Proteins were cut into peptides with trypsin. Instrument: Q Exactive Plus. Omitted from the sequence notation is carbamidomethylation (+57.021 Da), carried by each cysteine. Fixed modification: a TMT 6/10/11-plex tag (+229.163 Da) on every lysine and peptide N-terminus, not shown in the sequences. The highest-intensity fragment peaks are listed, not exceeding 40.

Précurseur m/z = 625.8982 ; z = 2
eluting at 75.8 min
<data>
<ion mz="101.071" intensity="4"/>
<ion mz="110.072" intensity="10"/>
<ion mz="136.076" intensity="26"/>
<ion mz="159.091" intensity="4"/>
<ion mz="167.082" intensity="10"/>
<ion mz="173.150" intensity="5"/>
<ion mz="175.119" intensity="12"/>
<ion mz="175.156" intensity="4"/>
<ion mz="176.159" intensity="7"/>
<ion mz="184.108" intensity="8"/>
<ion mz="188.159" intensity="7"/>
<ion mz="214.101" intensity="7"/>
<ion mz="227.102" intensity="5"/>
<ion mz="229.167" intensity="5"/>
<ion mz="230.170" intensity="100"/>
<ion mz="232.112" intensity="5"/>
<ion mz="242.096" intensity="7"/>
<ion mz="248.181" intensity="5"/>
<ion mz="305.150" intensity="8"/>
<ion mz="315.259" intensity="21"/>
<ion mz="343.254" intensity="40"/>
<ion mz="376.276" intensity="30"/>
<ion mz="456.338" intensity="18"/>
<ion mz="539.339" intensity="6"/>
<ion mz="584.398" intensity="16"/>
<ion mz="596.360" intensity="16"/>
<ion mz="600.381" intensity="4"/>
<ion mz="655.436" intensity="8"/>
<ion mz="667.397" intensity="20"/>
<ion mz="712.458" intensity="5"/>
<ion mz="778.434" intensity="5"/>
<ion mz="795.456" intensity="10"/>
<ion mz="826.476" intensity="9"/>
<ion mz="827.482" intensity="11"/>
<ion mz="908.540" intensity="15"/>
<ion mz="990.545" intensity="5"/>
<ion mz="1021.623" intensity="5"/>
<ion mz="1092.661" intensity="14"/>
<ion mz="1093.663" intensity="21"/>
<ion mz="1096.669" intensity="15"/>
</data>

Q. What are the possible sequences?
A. LLQAGYK - 99%

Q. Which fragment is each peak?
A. 376.276 y1 +K | 539.339 y2 +Y | 596.360 y3 +G | 667.397 y4 +A | 795.456 y5 +Q | 908.540 y6 +L | 343.254 b1 +L | 456.338 b2 +L | 584.398 b3 +Q | 655.436 b4 +A | 712.458 b5 +G | 778.434 y5-NH3 | 315.259 a1 | 101.071 imm Q | 136.076 imm Y | 230.170 whole tag

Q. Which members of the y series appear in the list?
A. y1, y2, y3, y4, y5 and y6.

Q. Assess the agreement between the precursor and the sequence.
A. The computed m/z is 625.8973; the error is therefore +1.5 ppm.